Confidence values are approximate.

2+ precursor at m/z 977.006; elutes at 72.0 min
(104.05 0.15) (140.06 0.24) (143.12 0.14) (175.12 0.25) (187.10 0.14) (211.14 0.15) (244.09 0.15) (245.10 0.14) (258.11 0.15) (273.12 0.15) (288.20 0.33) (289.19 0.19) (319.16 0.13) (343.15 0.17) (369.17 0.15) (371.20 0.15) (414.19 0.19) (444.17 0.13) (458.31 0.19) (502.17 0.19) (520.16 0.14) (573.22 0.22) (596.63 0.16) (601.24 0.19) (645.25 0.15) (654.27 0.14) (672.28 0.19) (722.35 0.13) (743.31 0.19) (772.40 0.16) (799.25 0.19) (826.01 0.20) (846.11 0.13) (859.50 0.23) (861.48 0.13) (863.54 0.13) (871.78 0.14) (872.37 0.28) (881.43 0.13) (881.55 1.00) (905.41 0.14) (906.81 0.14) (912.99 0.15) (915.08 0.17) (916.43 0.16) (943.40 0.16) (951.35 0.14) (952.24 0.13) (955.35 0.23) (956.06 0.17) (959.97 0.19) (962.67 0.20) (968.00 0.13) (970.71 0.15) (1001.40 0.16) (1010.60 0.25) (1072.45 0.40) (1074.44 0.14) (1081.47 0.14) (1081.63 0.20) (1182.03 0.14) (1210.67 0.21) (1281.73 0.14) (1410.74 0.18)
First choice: AVGDAEEAEAEPVGAVGLLR (very strong)
Molecular formula: C83H137N23O31; Calculated mass: 1951.9851 Da; Explained intensity: 41%; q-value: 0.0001; Protein: DUF1641 domain-containing protein (HFX_0118, I3R0V0); Measured neutral mass: 1951.997 Da
Peak labels: 175.12 y1 +R, 288.20 y2 +L, 458.31 y4 +GL, 881.55 y9, 1010.60 y10 +E, 1081.63 y11 +A, 1210.67 y12 +E, 1281.73 y13 +A, 1410.74 y14 +E, 343.15 b4, 414.19 b5 +A, 672.28 b7 +EE, 743.31 b8 +A, 872.37 b9 +E, 943.40 b10 +A, 1072.45 b11 +E, 654.27 b7-H2O, 143.12 a2, 968.00 parent-H2O^2+, 244.09 GDA internal

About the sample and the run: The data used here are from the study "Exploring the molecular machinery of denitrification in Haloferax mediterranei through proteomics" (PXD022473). Sampled organism(s): Haloferax mediterranei ATCC 33500. Proteolysis: trypsin. The method of fragmentation was CID.